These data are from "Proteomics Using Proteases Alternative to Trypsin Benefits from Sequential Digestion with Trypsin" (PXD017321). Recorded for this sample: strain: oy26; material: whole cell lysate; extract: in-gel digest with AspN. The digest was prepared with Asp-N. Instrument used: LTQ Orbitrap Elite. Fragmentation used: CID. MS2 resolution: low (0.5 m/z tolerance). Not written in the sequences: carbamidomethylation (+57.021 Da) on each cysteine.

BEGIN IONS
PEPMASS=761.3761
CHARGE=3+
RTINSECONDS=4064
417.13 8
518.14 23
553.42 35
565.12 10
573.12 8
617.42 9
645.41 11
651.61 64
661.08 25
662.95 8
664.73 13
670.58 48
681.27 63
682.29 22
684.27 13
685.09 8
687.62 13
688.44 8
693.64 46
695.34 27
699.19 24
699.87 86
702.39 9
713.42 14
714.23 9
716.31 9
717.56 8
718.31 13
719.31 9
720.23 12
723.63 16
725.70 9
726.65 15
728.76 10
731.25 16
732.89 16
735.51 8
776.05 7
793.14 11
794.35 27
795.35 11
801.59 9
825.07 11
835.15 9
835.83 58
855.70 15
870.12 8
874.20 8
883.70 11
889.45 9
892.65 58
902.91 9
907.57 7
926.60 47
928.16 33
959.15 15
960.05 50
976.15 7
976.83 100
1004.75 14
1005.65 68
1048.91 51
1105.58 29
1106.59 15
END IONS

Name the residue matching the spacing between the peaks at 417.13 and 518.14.
The distance between the peaks is 101.01, which fits the residue mass of threonine (T), 101.05.

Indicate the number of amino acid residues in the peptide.
A total of 21 residues.

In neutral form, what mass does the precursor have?
The calculation (m/z − 1.00728) × 3 returns 2281.106 Da.

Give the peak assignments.
y3 417.13; y4 518.14; y5 681.27; y6 794.35; y7 907.57; y9 1105.58; y9²⁺ 553.42; y10²⁺ 617.42; y11²⁺ 661.08; y12²⁺ 725.70; y14²⁺ 835.83; y15²⁺ 892.65; y16²⁺ 928.16; y17²⁺ 976.83; y17³⁺ 651.61; y18³⁺ 670.58; y19²⁺ 1048.91; b8 776.05; b16²⁺ 801.59; y7-H2O 889.45; y5+i 682.29; y6+i 795.35; y9+i 1106.59

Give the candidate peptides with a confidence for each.
DASGPANYGESKPTLLYTNQR - high, 99%

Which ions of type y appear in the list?
y3, y4, y5, y6, y7, y9, y10, y11, y12, y14, y15, y16, y17, y18 and y19.

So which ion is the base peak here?
m/z 976.83 = y17²⁺; the last 17 residues (PANYGESKPTLLYTNQR), charge 2+.